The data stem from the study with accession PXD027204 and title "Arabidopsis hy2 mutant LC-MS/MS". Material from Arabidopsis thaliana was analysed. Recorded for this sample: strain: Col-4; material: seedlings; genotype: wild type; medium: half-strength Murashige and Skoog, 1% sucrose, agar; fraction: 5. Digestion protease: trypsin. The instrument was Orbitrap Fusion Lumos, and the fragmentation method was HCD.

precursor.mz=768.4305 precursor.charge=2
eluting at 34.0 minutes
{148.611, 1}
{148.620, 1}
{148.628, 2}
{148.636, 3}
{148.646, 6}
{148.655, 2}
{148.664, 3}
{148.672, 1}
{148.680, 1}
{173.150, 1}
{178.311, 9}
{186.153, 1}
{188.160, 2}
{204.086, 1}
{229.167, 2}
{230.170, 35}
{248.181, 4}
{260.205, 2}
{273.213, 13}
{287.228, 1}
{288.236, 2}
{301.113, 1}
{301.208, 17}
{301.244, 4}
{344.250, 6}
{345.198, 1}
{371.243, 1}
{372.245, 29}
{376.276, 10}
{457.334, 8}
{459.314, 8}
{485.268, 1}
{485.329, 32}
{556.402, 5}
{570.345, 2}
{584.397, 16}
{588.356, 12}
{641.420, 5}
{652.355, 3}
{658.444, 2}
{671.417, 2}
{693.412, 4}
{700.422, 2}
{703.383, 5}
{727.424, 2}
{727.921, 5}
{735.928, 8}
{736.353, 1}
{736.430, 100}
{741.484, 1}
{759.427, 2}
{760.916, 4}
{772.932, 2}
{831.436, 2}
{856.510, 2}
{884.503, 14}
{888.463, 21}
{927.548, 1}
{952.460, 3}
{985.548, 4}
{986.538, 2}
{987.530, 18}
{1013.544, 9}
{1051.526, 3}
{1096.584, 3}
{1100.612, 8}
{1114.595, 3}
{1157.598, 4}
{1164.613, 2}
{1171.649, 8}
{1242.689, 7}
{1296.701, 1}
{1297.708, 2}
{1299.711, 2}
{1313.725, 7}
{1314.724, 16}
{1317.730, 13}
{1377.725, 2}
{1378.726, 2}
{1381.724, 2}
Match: [+229.1629]-AAIVGQDEM[+15.9949]K[+229.1629]
Assignment confidence: very strong, 99%
Explained intensity: 72%
Backbone bonds with an ion: 8 of 9
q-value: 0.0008
Residues the ladder does not order: Q6-D7
Ion assignments: 230.170 [intact tag], 273.213 [a1], 301.113 [internal-GQD], 301.208 [b1], 344.250 [a2], 372.245 [b2], 376.276 [y1], 457.334 [a3], 459.314 [y2-CH4SO], 485.329 [b3], 556.402 [a4], 584.397 [b4], 588.356 [y3-CH4SO], 641.420 [b5], 652.355 [y3], 703.383 [y4-CH4SO], 736.430 [parent-CH4SO++], 759.427 [parent-H2O++], 831.436 [y5-CH4SO], 856.510 [a7], 884.503 [b7], 888.463 [y6-CH4SO], 952.460 [y6], 985.548 [a8], 987.530 [y7-CH4SO], 1013.544 [b8], 1051.526 [y7], 1096.584 [b9-CH4SO], 1100.612 [y8-CH4SO], 1164.613 [y8], 1171.649 [y9-CH4SO]